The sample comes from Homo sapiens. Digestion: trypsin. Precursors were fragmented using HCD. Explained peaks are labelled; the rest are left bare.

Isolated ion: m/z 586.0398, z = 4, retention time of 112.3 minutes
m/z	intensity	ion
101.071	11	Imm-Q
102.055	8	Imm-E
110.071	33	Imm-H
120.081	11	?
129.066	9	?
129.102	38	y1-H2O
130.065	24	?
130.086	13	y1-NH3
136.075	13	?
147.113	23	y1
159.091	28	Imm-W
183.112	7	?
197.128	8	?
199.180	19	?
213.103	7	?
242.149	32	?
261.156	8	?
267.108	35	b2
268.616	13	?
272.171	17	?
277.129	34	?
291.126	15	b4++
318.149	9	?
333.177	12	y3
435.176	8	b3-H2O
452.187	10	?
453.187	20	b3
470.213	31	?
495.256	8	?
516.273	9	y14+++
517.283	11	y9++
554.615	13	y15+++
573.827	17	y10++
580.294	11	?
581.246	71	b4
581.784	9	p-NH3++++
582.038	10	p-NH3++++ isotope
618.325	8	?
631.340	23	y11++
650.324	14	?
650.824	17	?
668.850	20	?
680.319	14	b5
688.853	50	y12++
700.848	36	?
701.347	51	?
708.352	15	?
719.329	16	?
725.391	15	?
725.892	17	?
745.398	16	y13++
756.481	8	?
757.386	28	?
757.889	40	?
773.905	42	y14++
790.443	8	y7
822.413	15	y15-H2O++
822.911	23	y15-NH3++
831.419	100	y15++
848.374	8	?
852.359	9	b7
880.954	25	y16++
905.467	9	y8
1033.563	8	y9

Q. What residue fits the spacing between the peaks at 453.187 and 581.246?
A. Taking the difference yields 128.059, in agreement with glutamine (Q), residue mass 128.059.

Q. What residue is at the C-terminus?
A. Lysine [K].

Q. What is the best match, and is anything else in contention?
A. HEWQVN[Deamidated]GLDDIKDRSTLGEK
Assignment confidence: 99%
Other possibilities: nothing close

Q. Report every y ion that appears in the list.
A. y1, y3, y7, y8, y9, y10, y11, y12, y13, y14, y15 and y16.

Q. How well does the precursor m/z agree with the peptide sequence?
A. Calculated m/z 586.0409 implies an error of -1.9 ppm.

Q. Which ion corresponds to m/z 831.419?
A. You are looking at y15++ at m/z 831.419, which corresponds to the last 15 residues (NGLDDIKDRSTLGEK), charge 2+.

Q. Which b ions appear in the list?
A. b2, b3, b4, b5 and b7.